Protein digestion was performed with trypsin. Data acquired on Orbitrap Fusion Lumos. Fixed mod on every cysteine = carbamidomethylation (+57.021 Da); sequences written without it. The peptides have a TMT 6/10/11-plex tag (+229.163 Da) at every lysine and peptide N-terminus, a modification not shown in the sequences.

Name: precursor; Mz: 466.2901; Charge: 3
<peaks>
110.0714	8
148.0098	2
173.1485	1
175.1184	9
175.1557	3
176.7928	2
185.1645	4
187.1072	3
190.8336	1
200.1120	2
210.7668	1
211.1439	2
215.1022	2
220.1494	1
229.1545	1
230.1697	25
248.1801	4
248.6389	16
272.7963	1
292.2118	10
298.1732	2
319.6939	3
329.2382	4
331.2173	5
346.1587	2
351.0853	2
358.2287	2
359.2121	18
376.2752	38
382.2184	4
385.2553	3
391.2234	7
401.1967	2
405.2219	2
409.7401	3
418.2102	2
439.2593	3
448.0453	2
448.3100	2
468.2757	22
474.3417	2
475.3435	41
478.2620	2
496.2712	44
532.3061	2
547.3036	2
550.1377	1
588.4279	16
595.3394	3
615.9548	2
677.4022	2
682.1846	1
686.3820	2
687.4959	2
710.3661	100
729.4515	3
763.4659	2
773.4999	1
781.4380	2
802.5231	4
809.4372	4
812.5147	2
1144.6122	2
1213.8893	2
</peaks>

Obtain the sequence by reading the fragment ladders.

From precursor m/z 466.2901 and charge 3+, the neutral mass comes to 1395.848 Da.

y ions in order from the C-terminus, measured from water plus a proton (19.018):
y1 376.2752: +357.2574 = K(+229.16)
y2 475.3435: +99.0683 = V
y3 588.4279: +113.0844 = L/I
y4 687.4959: +99.0680 = V
y5 802.5231: +115.0272 = D
MH+ minus the last y ion: 594.33 = residues left unassigned

b series | from N-terminus | start H+ (1.007):
b1 359.2121: +358.2048 = E with the terminal +229.16
b2 496.2712: +137.0591 = H
b3 595.3394: +99.0682 = V
b4 710.3661: +115.0267 = D
b5 809.4372: +99.0711 = V
Difference between MH+ less water and the last b ion: 569.41 = residues left unassigned

The peptide in the match is EHVDVIVK, at 1395.849 Da by calculation. The ladders do not distinguish L from I.

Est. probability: 0.99
Fragment annotation:
* 376.2752 = y1
* 475.3435 = y2
* 588.4279 = y3
* 687.4959 = y4
* 802.5231 = y5
* 359.2121 = b1
* 496.2712 = b2
* 248.6389 = b2²⁺
* 595.3394 = b3
* 298.1732 = b3²⁺
* 710.3661 = b4
* 809.4372 = b5
* 405.2219 = b5²⁺
* 478.2620 = b2-H2O
* 331.2173 = a1
* 468.2757 = a2
* 781.4380 = a5
* 187.1072 = int(VD-CO)
* 215.1022 = int(VD)
* 110.0714 = immonium H
* 230.1697 = cleaved tag